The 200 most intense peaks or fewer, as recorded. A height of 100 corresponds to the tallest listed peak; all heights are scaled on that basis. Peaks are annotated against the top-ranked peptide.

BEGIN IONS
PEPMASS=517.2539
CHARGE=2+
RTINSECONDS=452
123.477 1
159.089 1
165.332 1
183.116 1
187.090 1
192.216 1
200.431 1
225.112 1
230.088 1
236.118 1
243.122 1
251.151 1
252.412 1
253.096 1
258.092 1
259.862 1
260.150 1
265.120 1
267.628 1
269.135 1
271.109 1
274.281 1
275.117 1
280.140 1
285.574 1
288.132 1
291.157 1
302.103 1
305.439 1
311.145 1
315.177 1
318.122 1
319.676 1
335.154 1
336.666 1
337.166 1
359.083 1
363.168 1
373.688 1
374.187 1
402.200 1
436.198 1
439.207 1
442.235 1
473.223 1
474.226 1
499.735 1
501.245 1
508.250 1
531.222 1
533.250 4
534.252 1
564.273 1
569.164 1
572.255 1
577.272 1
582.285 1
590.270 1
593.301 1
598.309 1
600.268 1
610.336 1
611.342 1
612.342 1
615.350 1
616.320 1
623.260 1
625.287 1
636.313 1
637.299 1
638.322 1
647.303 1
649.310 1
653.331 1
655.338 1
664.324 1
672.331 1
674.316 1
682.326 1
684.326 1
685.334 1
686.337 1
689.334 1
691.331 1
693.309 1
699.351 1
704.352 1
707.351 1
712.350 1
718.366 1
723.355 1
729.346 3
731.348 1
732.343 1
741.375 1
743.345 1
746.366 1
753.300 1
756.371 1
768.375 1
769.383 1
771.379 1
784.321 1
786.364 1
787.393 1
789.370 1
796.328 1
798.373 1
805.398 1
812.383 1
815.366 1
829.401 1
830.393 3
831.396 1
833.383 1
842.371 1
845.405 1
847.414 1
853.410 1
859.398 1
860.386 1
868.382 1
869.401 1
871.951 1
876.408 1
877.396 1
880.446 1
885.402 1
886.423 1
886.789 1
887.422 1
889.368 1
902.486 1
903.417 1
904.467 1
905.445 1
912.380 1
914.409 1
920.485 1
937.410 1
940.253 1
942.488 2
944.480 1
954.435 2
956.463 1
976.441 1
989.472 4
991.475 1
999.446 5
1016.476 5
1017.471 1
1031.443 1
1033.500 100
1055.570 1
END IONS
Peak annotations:
335.154,y2 +C(+57.02)R
436.198,y3 +T
533.250,y4 +P
746.366,y6 +GR
373.688,y6^2+
847.414,y7 +T
288.132,b2 +WT
598.309,b5 +GRP
699.351,b6 +T
859.398,b7 +C(+57.02)
318.122,y2-NH3
672.331,y5-NH3
336.666,y5-NH3^2+
729.346,y6-NH3
829.401,y7-H2O
830.393,y7-NH3
682.326,b6-NH3
842.371,b7-NH3
831.396,a7
508.250,parent-H2O^2+
1033.500,parent
159.089,W immonium
534.252,y4 M+1
Peptide call: WTGRPTC(+57.02)R
How sure: 60%
Precursor neutral mass: 1032.493 Da

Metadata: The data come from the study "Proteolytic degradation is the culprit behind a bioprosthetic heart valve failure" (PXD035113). Source species: Homo sapiens. The study asks which factors drive structural valve deterioration of bioprosthetic heart valves fixed with ethylene glycol diglycidyl ether (EGDE) instead of glutaraldehyde. Proteomes of EGDE-treated bioprosthetic valves explanted because of structural valve deterioration were compared with native aortic valves excised for calcific aortic valve disease. Proteins were digested with trypsin. MS/MS acquired on maXis.